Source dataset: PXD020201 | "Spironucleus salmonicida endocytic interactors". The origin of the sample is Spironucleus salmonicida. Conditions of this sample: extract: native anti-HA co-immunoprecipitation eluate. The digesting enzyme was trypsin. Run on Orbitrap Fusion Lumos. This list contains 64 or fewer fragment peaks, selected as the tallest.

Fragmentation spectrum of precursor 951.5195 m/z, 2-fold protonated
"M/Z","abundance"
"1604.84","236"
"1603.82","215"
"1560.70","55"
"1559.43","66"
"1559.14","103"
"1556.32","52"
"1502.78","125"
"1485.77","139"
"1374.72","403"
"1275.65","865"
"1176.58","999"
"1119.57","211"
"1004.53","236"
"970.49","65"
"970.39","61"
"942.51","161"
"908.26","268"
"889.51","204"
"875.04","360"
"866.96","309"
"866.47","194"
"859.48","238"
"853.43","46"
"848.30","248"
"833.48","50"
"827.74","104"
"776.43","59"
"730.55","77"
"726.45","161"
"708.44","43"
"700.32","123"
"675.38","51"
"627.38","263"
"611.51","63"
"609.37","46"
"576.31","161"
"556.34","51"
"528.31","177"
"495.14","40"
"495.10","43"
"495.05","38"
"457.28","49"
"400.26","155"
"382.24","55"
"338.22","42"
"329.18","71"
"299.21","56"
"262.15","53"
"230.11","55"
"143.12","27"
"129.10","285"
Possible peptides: {"GLKTQVVGDDLTVSQVSR": "99%"}
Mods: none | Monoisotopic mass: 1901.0218 Da | Mass error: +1.4 ppm | Cleavages seen: 13 of 17 | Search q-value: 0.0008 | Source protein: phosphopyruvate hydratase (SS50377_18523, V6LEX0) | Position in protein: 318-335 | Protein's organism: Spironucleus salmonicida | Neutral mass: 1901.024 Da
Assignments: y2 +SR at 262.15, y5 +SQV at 576.31, y6 +V at 675.38, y7 +T at 776.43, y8 +L at 889.51, y9 +D at 1004.53, y10 +D at 1119.57, y11 +G at 1176.58, y12 +V at 1275.65, y13 +V at 1374.72, y14 +Q at 1502.78, y15 +T at 1603.82, y16(2+) +K at 866.47, b3 +GLK at 299.21, b4 +T at 400.26, b5 +Q at 528.31, b6 +V at 627.38, b7 +V at 726.45, b4-H2O at 382.24, b6-H2O at 609.37, b7-H2O at 708.44, a2 at 143.12, parent-H2O(2+) at 942.51, internal TQ at 230.11, internal TQV at 329.18, internal KTQV at 457.28, y16(2+) iso1 at 866.96, y15 iso1 at 1604.84